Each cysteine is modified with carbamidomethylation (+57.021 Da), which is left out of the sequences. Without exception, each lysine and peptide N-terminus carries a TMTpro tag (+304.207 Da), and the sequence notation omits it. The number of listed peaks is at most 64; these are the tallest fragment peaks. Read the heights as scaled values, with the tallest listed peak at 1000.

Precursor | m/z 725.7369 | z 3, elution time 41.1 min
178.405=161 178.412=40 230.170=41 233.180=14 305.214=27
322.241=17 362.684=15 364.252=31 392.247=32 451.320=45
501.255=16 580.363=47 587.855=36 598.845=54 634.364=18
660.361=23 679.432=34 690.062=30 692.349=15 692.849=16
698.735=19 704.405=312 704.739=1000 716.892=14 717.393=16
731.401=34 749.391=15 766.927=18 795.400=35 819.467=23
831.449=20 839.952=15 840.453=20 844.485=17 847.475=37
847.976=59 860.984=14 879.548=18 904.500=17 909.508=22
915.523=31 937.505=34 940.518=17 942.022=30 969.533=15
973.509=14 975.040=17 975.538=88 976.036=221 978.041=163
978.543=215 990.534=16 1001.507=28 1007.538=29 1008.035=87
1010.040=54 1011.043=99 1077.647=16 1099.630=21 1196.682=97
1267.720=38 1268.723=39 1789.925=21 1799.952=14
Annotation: no ion series assigned
Peptide call: no reliable match
Observed mass: 2174.189 Da

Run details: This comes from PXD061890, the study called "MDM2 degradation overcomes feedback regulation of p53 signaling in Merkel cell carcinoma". This one is from Homo sapiens. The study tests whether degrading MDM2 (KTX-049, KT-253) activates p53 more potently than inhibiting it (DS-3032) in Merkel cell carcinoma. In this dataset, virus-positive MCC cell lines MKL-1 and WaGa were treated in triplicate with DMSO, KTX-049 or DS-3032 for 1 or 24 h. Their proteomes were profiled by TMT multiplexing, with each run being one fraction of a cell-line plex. Proteolytic enzyme: trypsin. The spectra come from Orbitrap Fusion Lumos, and fragmentation was by HCD.